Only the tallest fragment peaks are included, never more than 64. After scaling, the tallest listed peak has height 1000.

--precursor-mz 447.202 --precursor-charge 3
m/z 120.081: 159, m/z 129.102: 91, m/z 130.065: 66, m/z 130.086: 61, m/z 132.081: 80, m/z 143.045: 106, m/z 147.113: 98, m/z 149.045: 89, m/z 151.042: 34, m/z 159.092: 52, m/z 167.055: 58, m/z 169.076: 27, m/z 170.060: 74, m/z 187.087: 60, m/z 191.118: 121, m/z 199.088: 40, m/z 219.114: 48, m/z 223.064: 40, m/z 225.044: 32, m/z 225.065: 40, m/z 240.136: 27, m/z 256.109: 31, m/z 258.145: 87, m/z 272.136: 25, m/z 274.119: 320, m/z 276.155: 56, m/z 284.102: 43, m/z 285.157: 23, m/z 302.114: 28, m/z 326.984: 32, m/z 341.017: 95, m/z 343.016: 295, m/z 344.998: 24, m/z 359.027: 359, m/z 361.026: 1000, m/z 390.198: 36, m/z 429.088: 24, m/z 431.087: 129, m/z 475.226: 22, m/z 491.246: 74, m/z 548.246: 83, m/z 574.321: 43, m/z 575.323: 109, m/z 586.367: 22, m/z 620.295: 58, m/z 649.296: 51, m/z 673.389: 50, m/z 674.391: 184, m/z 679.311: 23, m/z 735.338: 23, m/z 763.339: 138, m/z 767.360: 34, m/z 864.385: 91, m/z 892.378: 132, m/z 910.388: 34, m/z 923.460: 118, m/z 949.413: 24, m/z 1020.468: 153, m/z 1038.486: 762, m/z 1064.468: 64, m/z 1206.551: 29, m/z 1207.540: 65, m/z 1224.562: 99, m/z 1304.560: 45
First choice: DWDRFETNEK
Assignment confidence: almost certain
Theoretical neutral mass: 1338.5840 Da; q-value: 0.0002; Neutral mass: 1338.584 Da; Stretches of unproven order: none
Ions assigned: [(120.081, "immonium F"), (129.102, "y(1)-H2O"), (130.086, "y(1)-NH3"), (147.113, "y(1)"), (159.092, "immonium W"), (187.087, "y(3)-NH3++"), (258.145, "y(2)-H2O"), (274.119, "a(2)"), (276.155, "y(2)"), (284.102, "b(2)-H2O"), (302.114, "b(2)"), (390.198, "y(3)"), (491.246, "y(4)"), (548.246, "int DRFE"), (620.295, "y(5)"), (767.360, "y(6)"), (923.460, "y(7)"), (1020.468, "y(8)-H2O"), (1038.486, "y(8)"), (1206.551, "y(9)-H2O"), (1207.540, "y(9)-NH3"), (1224.562, "y(9)")]

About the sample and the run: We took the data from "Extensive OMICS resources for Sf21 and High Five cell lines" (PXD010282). Species in the dataset: Spodoptera frugiperda and Trichoplusia ni. Recorded for this sample: strain: High Five; material: cells; extract: tryptic peptides, high pH reversed-phase prefractionated; method: MaxQuant Andromeda peak list, HCD FTMS. The protease used was trypsin. Peaks come from MaxQuant's processed lists, in which most multiply charged fragments are given as 1+.